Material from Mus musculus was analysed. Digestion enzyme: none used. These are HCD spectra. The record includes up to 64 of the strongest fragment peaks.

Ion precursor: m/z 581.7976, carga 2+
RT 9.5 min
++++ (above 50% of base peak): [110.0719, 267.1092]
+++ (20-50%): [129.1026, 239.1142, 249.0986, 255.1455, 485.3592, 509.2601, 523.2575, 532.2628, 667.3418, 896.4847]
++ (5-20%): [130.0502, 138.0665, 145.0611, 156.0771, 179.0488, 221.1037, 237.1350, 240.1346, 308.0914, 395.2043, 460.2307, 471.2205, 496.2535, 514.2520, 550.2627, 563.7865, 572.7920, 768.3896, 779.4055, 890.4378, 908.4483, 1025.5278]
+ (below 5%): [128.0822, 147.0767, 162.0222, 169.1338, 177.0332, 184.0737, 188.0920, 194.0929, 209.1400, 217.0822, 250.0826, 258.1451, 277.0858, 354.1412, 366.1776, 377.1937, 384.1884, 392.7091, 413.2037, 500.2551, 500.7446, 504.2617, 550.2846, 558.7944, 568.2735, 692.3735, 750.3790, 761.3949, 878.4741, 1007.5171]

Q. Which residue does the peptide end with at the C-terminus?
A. It is valine (V).

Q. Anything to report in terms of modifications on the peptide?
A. Nope.

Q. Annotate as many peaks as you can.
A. immonium H at 110.0719 | int SE at 217.0822 | y2-H2O at 237.1350 | a2 at 239.1142 | int EK-H2O at 240.1346 | b2-H2O at 249.0986 | y2 at 255.1455 | int EK at 258.1451 | b2 at 267.1092 | int SEH at 354.1412 | y3-H2O at 366.1776 | b3-H2O at 377.1937 | y3 at 384.1884 | b3 at 395.2043 | int PVSE at 413.2037 | y4 at 471.2205 | b4 at 496.2535 | y9-H2O++ at 504.2617 | b9-H2O++ at 514.2520 | b9++ at 523.2575 | int PVSEH at 550.2627 | p-H2O++ at 572.7920 | y6 at 667.3418 | b6 at 692.3735 | y7-H2O at 750.3790 | b7-H2O at 761.3949 | y7 at 768.3896 | b7 at 779.4055 | y8-H2O at 878.4741 | b8-H2O at 890.4378 | y8 at 896.4847 | b8 at 908.4483 | y9-H2O at 1007.5171 | y9 at 1025.5278

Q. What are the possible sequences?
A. HEKTPVSEHV
Confidence in the match: 99%

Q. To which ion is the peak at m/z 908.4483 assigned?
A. The ion b8 gives the peak at m/z 908.4483; it corresponds to the first 8 residues (HEKTPVSE), charge 1+.

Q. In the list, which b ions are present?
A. b2, b3, b4, b6, b7, b8 and b9.

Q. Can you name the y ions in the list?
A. y2, y3, y4, y6, y7, y8 and y9.